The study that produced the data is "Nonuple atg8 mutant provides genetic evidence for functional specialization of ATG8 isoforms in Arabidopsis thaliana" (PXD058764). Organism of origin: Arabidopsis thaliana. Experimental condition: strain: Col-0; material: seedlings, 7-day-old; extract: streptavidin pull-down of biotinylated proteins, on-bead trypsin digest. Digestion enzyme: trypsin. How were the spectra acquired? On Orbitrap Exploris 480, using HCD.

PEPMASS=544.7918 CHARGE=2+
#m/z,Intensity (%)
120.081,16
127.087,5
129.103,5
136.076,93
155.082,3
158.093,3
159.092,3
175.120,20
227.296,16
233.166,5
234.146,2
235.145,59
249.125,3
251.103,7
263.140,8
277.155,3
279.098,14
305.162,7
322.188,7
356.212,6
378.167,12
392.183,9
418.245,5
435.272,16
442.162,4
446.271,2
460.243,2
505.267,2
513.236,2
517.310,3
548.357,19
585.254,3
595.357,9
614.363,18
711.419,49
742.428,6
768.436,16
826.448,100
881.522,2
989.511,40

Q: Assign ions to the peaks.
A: {"175.120": "y1 +R", "322.188": "y2 +F", "435.272": "y3 +L", "548.357": "y4 +I", "711.419": "y5 +Y", "356.212": "y5^2", "826.448": "y6 +D", "989.511": "y7 +Y", "263.140": "b2 +VY", "378.167": "b3 +D", "158.093": "y1-NH3", "305.162": "y2-NH3", "418.245": "y3-NH3", "235.145": "a2", "251.103": "int. YD-CO", "277.155": "int. YI", "279.098": "int. YD", "392.183": "int. DYI", "442.162": "int. YDY", "505.267": "int. DYIL", "120.081": "F immonium", "136.076": "Y immonium"}

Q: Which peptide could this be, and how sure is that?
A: VYDYILFR (confidence 0.99)

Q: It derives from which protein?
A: Decapping 5-like protein (DCP5-L, Q9FH77), residues 88 to 95; it is shared, with other genes numbering 4.